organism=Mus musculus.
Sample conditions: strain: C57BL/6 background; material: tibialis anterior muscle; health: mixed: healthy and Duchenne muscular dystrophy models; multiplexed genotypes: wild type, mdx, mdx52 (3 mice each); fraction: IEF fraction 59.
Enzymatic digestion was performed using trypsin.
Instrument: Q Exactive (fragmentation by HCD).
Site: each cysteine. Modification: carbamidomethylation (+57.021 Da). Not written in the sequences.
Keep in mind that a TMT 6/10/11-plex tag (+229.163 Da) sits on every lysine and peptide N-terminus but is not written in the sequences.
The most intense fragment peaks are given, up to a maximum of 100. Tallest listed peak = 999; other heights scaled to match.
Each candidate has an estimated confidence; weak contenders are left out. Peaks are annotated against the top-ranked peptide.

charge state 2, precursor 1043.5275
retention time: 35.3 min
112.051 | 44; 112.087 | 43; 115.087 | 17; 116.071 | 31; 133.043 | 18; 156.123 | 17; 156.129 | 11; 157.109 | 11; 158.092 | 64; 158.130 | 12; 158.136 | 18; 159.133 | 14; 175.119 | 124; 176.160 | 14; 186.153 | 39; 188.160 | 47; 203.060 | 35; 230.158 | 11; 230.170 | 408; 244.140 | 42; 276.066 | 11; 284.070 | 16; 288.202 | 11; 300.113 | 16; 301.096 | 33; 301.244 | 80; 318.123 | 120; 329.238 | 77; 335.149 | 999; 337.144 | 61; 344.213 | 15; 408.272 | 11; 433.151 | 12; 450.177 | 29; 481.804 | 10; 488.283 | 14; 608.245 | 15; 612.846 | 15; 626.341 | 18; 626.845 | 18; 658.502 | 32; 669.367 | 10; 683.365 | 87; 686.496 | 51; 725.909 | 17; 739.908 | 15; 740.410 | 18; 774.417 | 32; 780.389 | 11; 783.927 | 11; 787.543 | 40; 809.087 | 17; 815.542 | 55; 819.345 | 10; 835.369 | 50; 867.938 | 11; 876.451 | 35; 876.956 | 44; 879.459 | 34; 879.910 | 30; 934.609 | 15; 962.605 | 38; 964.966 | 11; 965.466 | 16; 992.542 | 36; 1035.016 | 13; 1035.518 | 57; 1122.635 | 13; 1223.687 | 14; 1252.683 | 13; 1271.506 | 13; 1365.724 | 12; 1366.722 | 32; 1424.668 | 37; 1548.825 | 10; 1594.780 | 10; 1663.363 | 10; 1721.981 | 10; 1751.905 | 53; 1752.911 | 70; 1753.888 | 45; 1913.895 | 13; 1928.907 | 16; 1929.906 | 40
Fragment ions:
| m/z | ion |
|---|---|
| 175.119 | y_1 |
| 335.149 | y_2 |
| 450.177 | y_3 |
| 608.245 | y_5 |
| 835.369 | y_7 |
| 1271.506 | y_10 |
| 329.238 | b_1 |
| 686.496 | b_2 |
| 815.542 | b_3 |
| 962.605 | b_4 |
| 1122.635 | b_5 |
| 626.341 | b_6 2+ |
| 1365.724 | b_7 |
| 683.365 | b_7 2+ |
| 739.908 | b_8 2+ |
| 1751.905 | b_11 |
| 876.451 | b_11 2+ |
| 157.109 | y_1-H2O |
| 158.092 | y_1-NH3 |
| 318.123 | y_2-NH3 |
| 433.151 | y_3-NH3 |
| 1548.825 | b_9-NH3 |
| 774.417 | b_9-H2O 2+ |
| 867.938 | b_11-NH3 2+ |
| 301.244 | a_1 |
| 658.502 | a_2 |
| 787.543 | a_3 |
| 934.609 | a_4 |
| 1035.016 | p-NH3 2+ |
| 276.066 | int(DC) |
| 112.087 | immonium R-NH3 |
| 133.043 | immonium C(cam) |
| 230.170 | intact tag |
| 626.845 | b_6 2+ isotope |
| 740.410 | b_8 2+ isotope |
| 876.956 | b_11 2+ isotope |
| 1752.911 | b_11 isotope |
Peptide matches:
1. VKEFCENLSADCR | confident
Calculated monoisotopic mass: 2085.0389 Da; Mass error: +0.7 ppm; Bond coverage: 11 of 12; From protein: Serine/threonine-protein phosphatase 2A 65 kDa regulatory subunit A alpha isoform (Ppp2r1a, Q76MZ3); Species: Mus musculus; Order not shown by the fragments: S9-A10